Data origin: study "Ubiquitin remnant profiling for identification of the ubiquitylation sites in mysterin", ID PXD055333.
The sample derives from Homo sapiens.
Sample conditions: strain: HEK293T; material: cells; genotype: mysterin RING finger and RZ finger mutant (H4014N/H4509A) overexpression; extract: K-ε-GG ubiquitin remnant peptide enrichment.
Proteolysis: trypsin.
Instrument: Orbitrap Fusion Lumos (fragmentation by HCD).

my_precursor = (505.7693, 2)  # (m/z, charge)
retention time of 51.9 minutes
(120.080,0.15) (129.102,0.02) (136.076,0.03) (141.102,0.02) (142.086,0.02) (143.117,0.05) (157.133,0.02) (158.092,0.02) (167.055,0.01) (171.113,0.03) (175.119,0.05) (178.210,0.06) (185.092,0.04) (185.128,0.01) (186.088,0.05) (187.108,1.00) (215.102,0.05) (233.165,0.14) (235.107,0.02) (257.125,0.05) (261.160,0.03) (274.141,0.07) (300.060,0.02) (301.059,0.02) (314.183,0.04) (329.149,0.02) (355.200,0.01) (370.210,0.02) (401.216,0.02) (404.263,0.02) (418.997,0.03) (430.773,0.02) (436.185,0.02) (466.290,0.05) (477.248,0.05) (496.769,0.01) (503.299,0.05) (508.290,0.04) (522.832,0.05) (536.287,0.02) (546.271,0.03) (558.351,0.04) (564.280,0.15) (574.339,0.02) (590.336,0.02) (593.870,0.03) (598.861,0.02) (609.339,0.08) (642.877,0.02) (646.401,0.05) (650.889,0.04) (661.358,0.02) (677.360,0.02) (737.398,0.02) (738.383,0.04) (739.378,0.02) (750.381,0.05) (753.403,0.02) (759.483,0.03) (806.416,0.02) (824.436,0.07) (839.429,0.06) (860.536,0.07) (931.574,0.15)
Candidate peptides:
1. FLK[GG]AYSPA, probability 98%
Modifications: a diglycine remnant of ubiquitin on K3
Calculated monoisotopic mass: 1009.5233 Da
Cleavages seen: 5 of 7
Organism: Homo sapiens
Observed mass: 1009.524 Da
Peptide ends: one end was not made by the enzyme
Order taken from the database: F1-L2, P7-A8
Peak labels:
120.080	imm(F)
136.076	imm(Y)
185.092	SP internal
187.108	y2
233.165	a2
235.107	AY internal
261.160	b2
274.141	y3
314.183	K[GG]A internal
477.248	K[GG]AY internal
496.769	p-18^2+
503.299	b3
564.280	K[GG]AYS internal
574.339	b4
590.336	LK[GG]AY internal
737.398	b5
750.381	y6
806.416	b6-18
824.436	b6